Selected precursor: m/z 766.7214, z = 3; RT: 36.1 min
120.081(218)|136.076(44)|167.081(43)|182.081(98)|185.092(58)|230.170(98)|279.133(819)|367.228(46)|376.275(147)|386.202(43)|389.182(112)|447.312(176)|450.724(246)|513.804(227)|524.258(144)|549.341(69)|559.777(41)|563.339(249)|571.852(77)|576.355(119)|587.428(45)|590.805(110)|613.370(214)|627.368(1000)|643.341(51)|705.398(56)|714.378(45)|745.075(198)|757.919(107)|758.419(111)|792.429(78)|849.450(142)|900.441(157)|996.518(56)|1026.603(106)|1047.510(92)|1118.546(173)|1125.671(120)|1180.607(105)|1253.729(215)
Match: (+229.16)-HFEAGEFAPSFGSEEAK(+229.16), probability 99%
Modifications: a TMT 6/10/11-plex tag on the N-terminus and a TMT 6/10/11-plex tag on K17; Calculated monoisotopic mass: 2297.1370 Da; Error: +2.3 ppm; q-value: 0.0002; Organism: Oceanidesulfovibrio marinus; Measured neutral mass: 2297.142 Da; Order not shown by the fragments: F2-E3, P9-S10
Assignments: {"imm(F)": 120.081, "tag ion": 230.170, "b1": 367.228, "y1": 376.275, "b5^2+": 386.202, "internal PSFG": 389.182, "y2": 447.312, "b6^2+": 450.724, "b7^2+": 524.258, "b8^2+": 559.777, "y3": 576.355, "y9^2+": 590.805, "b3": 643.341, "y4": 705.398, "b4": 714.378, "y5": 792.429, "y6": 849.450, "b6": 900.441, "y7": 996.518, "b7": 1047.510, "b8": 1118.546, "y9": 1180.607}

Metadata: The sample is from Oceanidesulfovibrio marinus. Recorded for this sample: run type: fraction series; strain: CS1; material: cells. The sample was digested using trypsin. These are HCD spectra acquired on Q Exactive Plus.